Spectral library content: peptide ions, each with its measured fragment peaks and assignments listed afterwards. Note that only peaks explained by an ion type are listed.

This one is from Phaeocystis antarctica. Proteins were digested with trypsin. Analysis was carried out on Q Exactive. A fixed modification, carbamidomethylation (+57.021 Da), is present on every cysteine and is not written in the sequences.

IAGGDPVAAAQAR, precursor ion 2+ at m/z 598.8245
[84.05, 112] Q-NH3 immonium;[86.10, 1000] L/I immonium
[101.07, 155] Q immonium;[129.07, 92] internal AG
[143.12, 72] internal VA-CO;[157.13, 363] a_2
[169.13, 203] internal PV-CO;[171.11, 85] internal VA
[175.12, 206] y_1;[185.13, 358] b_2
[186.09, 122] internal AGG;[197.13, 110] internal PV
[230.08, 39] internal GGD;[242.15, 92] b_3
[268.17, 65] internal PVA;[301.11, 206] internal AGGD
[392.23, 130] y_8++;[414.20, 41] b_5
[445.25, 32] y_4;[516.29, 100] y_5
[587.33, 293] y_6;[686.39, 85] y_7
[783.45, 664] y_8;[1012.52, 159] y_11
[1083.55, 40] y_12
Conf.: 0.99

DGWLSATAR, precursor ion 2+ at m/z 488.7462
[74.06, 30] T immonium;[86.10, 416] L/I immonium
[88.04, 29] a_1;[112.09, 13] R-NH3 immonium
[145.06, 21] a_2;[155.08, 21] internal AT-H2O
[158.09, 30] y_1-NH3;[159.09, 1000] W immonium
[173.05, 25] b_2;[173.09, 27] internal AT
[173.13, 27] internal LS-CO;[175.12, 141] y_1
[183.11, 12] internal LS-H2O;[201.12, 22] internal LS
[229.13, 15] y_2-NH3;[244.11, 34] internal GW
[246.15, 12] y_2;[341.12, 46] b_3-H2O
[347.20, 25] y_3;[359.13, 107] b_3
[418.24, 81] y_4;[505.27, 373] y_5
[600.34, 32] y_6-H2O;[601.33, 11] y_6-NH3
[618.36, 312] y_6
Conf.: 0.99

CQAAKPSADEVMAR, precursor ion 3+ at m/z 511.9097
[133.04, 755] a_1;[158.09, 113] y_1-NH3
[175.12, 933] y_1;[246.16, 226] y_2
[272.07, 209] b_2-NH3;[289.10, 340] b_2
[360.13, 211] b_3;[377.20, 454] y_3
[476.26, 377] y_4;[488.23, 179] y_9++
[552.27, 170] y_10++;[605.31, 373] y_5
[720.33, 261] y_6;[791.37, 143] y_7
[792.38, 144] y_7 isotope;[878.39, 168] y_8
[975.45, 1000] y_9
Conf.: 0.99

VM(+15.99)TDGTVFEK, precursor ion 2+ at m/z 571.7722
[84.04, 515] E-H2O immonium;[84.08, 594] K-NH3 immonium
[102.06, 304] E immonium;[120.08, 402] F immonium
[129.10, 1000] y_1-H2O;[130.09, 430] y_1-NH3
[147.11, 935] y_1;[183.11, 341] b_2-CH4SO
[247.11, 464] b_2;[258.14, 865] y_2-H2O
[276.15, 259] y_2;[423.22, 568] y_3
[439.72, 91] y_8-H2O++;[456.21, 90] b_5-CH4SO
[513.23, 100] y_9-H2O++;[522.29, 85] y_4
[680.36, 460] y_6;[795.39, 414] y_7
[878.42, 79] y_8-H2O;[896.43, 689] y_8
Conf.: 0.99

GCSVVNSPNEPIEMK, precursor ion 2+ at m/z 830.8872
[129.10, 507] y_1-H2O;[130.09, 112] y_1-NH3
[133.04, 100] C(cam) immonium;[147.11, 456] y_1
[159.11, 174] internal SV-CO;[169.10, 95] internal SV-H2O
[185.09, 85] internal SP;[187.11, 145] internal SV
[199.11, 150] internal EP-CO;[214.12, 91] internal VN
[218.06, 428] b_2;[227.10, 101] internal EP
[278.15, 230] y_2;[287.08, 981] b_3-H2O
[305.09, 365] b_3;[340.19, 115] internal EPI
[341.14, 216] internal PNE;[386.15, 533] b_4-H2O
[389.18, 144] y_3-H2O;[617.33, 1000] y_5
[680.33, 191] internal PNEPIE;[957.47, 940] y_8
[1044.50, 592] y_9;[1158.54, 722] y_10
[1257.61, 541] y_11
Conf.: 0.99